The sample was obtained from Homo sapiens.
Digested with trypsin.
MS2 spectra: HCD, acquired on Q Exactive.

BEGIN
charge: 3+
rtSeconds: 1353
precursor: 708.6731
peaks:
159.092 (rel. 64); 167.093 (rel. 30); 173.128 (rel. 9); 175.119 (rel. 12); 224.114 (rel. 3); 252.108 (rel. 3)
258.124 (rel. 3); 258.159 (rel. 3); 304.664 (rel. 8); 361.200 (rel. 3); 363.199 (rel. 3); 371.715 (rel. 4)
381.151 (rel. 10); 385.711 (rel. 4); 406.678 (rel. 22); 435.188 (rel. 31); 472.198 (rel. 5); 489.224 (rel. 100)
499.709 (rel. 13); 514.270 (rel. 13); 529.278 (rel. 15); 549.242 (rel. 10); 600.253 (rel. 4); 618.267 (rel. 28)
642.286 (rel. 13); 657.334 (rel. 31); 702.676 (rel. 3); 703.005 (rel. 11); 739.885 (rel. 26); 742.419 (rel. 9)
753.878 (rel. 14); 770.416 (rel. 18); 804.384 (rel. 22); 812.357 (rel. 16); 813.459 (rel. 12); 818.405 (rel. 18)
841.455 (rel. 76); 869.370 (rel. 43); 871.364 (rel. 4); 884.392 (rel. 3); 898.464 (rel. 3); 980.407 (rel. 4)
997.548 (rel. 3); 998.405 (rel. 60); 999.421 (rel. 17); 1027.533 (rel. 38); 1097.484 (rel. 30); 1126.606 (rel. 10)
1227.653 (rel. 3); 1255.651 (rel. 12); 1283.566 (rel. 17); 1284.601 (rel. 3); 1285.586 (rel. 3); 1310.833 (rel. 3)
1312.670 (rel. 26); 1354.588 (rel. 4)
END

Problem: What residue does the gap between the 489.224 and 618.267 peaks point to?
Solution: Peak-to-peak difference 129.043; matches glutamate (E), residue mass 129.043.

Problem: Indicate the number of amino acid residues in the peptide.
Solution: It contains 18 residues.

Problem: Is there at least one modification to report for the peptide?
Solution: Yes, this peptide has carbamidomethylation on H13 and carbamidomethylation on C17.

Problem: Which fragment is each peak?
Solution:
| m/z | ion |
|---|---|
| 175.119 | y_1 +R |
| 489.224 | y_4 +PGC(cam) |
| 618.267 | y_5 +E |
| 812.357 | y_6 +H(cam) |
| 406.678 | y_6(2+) |
| 869.370 | y_7 +G |
| 435.188 | y_7(2+) |
| 998.405 | y_8 +E |
| 499.709 | y_8(2+) |
| 1097.484 | y_9 +V |
| 549.242 | y_9(2+) |
| 1283.566 | y_10 +W |
| 642.286 | y_10(2+) |
| 1354.588 | y_11 +A |
| 884.392 | y_15(2+) |
| 529.278 | b_5 |
| 657.334 | b_6 +Q |
| 770.416 | b_7 +I |
| 385.711 | b_7(2+) |
| 841.455 | b_8 +A |
| 1027.533 | b_9 +W |
| 514.270 | b_9(2+) |
| 1126.606 | b_10 +V |
| 1255.651 | b_11 +E |
| 1312.670 | b_12 +G |
| 753.878 | b_13(2+) +H(cam) |
| 818.405 | b_14(2+) +E |
| 472.198 | y_4-NH3 |
| 600.253 | y_5-H2O |
| 980.407 | y_8-H2O |
| 173.128 | a_2 |
| 742.419 | a_7 |
| 813.459 | a_8 |
| 1227.653 | a_11 |
| 702.676 | prec-H2O(3+) |
| 703.005 | prec-NH3(3+) |
| 224.114 | internal GH(cam)-CO |
| 252.108 | internal GH(cam) |
| 258.124 | internal AW |
| 381.151 | internal EGH(cam) |
| 159.092 | imm W |

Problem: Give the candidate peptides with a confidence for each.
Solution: SIRGDQIAWVEGH(cam)EPGC(cam)R
Posterior probability: 90%

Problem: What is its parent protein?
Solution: Prolyl hydroxylase EGLN2 (EGLN2, Q96KS0), residues 234 to 251.

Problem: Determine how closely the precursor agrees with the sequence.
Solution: The expected m/z is 708.6728, making the error +0.4 ppm.

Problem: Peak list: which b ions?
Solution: b5, b6, b7, b8, b9, b10, b11, b12, b13 and b14.